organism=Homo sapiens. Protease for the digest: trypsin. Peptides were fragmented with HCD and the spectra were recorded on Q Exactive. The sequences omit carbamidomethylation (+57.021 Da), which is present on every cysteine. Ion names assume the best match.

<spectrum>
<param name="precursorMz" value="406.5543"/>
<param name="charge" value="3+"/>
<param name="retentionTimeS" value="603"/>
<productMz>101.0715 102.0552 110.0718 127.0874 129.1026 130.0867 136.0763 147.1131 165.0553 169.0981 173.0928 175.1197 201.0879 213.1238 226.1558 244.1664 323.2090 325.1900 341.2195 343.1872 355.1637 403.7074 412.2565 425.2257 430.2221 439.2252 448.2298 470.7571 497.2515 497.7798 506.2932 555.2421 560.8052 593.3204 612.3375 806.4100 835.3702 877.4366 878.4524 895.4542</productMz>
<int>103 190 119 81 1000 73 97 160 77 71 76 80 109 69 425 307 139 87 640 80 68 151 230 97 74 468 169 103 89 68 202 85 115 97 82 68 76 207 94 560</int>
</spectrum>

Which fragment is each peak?
| m/z | ion |
|---|---|
| 147.1131 | y1 |
| 244.1664 | y2 |
| 341.2195 | y3 |
| 412.2565 | y4 |
| 612.3375 | y6 |
| 895.4542 | y9 |
| 448.2298 | y9 2+ |
| 560.8052 | y11 2+ |
| 323.2090 | b3 |
| 806.4100 | b8 |
| 403.7074 | b8 2+ |
| 877.4366 | b9 |
| 439.2252 | b9 2+ |
| 129.1026 | y1-H2O |
| 130.0867 | y1-NH3 |
| 226.1558 | y2-H2O |
| 430.2221 | b9-H2O 2+ |
| 169.0981 | internal AP |
| 173.0928 | internal EA-CO |
| 201.0879 | internal EA |
| 355.1637 | internal PGEA |
| 555.2421 | internal PGEAEA |
| 102.0552 | immonium E |

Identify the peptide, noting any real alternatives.
PPKPGEAEAPPK
Match confidence: 0.99

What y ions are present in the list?
y1, y2, y3, y4, y6, y9 and y11.

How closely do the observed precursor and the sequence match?
Calculation gives m/z 406.5557, hence an error of -3.4 ppm.

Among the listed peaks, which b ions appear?
b3, b8 and b9.

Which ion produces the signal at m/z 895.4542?
The signal at m/z 895.4542 corresponds to y9, namely the last 9 residues (PGEAEAPPK), charge 1+.